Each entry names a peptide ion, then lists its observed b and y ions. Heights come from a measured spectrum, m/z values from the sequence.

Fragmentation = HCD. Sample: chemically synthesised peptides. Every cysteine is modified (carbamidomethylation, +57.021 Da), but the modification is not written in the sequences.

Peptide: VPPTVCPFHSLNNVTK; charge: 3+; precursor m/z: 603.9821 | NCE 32
147.1128 13 y1
197.1284 37 b2
248.1605 27 y2
347.2289 3 y3
395.2289 2 b4
456.7485 8 y8(2+)
461.2718 3 y4
575.3148 6 y5
578.8091 12 y10(2+)
654.3279 2 b6
658.8244 23 y11(2+)
688.3988 9 y6
708.3586 12 y12(2+)
732.3586 10 b13(2+)
758.8824 19 y13(2+)
775.4308 27 y7
807.4089 100 y14(2+)
855.9352 9 y15(2+)
898.4492 12 b8
912.4897 13 y8
1059.5582 2 y9
1156.6110 26 y10
1316.6416 8 y11
1415.7100 2 y12

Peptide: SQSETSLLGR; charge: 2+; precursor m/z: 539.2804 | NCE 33
175.1190 4 y1
216.0979 51 b2
232.1404 12 y2
303.1299 6 b3
345.2245 10 y3
458.3085 8 y4
545.3406 19 y5
646.3882 34 y6
775.4308 21 y7
862.4629 100 y8

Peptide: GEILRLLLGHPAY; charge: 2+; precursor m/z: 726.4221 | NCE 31
182.0812 6 y1
187.0713 1 b2
253.1183 8 y2
300.1554 3 b3
350.1711 100 y3
487.2299 3 y4
544.2514 8 y5
551.8402 39 b10(2+)
569.3406 3 b5
600.3666 12 b11(2+)
633.3901 5 y11(2+)
635.8851 37 b12(2+)
657.3355 5 y6
682.4246 1 b6
770.4196 1 y7
795.5087 6 b7
883.5036 1 y8
908.5928 13 b8
965.6143 20 b9
1102.6731 70 b10

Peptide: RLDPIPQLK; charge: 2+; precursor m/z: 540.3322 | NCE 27
147.1128 28 y1
260.1969 25 y2
270.1924 2 b2
298.1818 1 b5(2+)
346.7081 5 b6(2+)
385.2194 100 b3
388.2554 2 y3
410.7374 5 b7(2+)
467.2794 5 b8(2+)
482.2722 3 b4
485.3082 65 y4
595.3562 83 b5
692.4090 1 b6
695.4450 48 y6
820.4676 32 b7
933.5516 16 b8

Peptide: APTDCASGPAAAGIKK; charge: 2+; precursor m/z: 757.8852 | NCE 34
147.1128 17 y1
169.0972 39 b2
270.1448 12 b3
275.2078 37 y2
385.1718 29 b4
445.3133 34 y4
516.3504 32 y5
545.2025 20 b5
565.8030 17 y12(2+)
587.3875 19 y6
616.2396 12 b6
722.3666 69 y15(2+)
755.4774 38 y8
760.2930 8 b8
812.4988 65 y9
857.3458 9 b9
899.5309 100 y10
928.3829 7 b10
970.5680 51 y11
999.4200 8 b11
1127.4786 9 b13
1130.5986 55 y12
1245.6256 52 y13
1346.6732 60 y14

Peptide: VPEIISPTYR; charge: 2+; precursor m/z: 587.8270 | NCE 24
197.1284 8 b2
326.1711 11 b3
439.2551 12 b4
536.2827 10 y4
538.2928 100 y9(2+)
552.3392 7 b5
623.3148 27 y5
639.3712 2 b6
736.3988 30 y6
849.4828 15 y7
978.5255 18 y8
1075.5782 3 y9